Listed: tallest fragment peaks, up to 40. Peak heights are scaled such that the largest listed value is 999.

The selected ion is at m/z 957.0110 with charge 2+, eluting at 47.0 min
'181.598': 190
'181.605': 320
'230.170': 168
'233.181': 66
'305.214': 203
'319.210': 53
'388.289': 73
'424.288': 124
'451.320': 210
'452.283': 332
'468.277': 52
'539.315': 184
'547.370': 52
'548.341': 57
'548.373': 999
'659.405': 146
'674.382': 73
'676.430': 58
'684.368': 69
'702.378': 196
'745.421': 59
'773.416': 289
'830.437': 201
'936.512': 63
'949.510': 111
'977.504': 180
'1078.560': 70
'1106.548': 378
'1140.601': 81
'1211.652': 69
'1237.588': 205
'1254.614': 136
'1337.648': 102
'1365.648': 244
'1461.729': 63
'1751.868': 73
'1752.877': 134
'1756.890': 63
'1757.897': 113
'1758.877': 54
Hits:
1) (tmtpro)-FSYAGFEMQPK(tmtpro) (very high)
Elemental formula: C77[13C]14H135N15[15N]4O23S
Error: +1.3 ppm
Organism: Mus musculus
Termini: one end was not made by the enzyme
Order not shown by the fragments: none
Peak labels:
y2 548.373
b7 1106.548
b1 452.283
b4 773.416
b9 1365.648
y1 451.320
b8 1237.588
tag ion 305.214
b5 830.437
b3 702.378
b2 539.315
b6 977.504
y3-NH3 659.405
a1 424.288
a6 949.510
a9 1337.648
y7 1140.601
a3 674.382
a7 1078.560
y8 1211.652
b3-H2O 684.368
y5 936.512
y10 1461.729
a4 745.421
y3 676.430

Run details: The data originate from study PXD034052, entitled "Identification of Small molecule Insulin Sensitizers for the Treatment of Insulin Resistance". The sample originates from Mus musculus. Digestion was done with trypsin. Acquisition: HCD on Orbitrap Eclipse.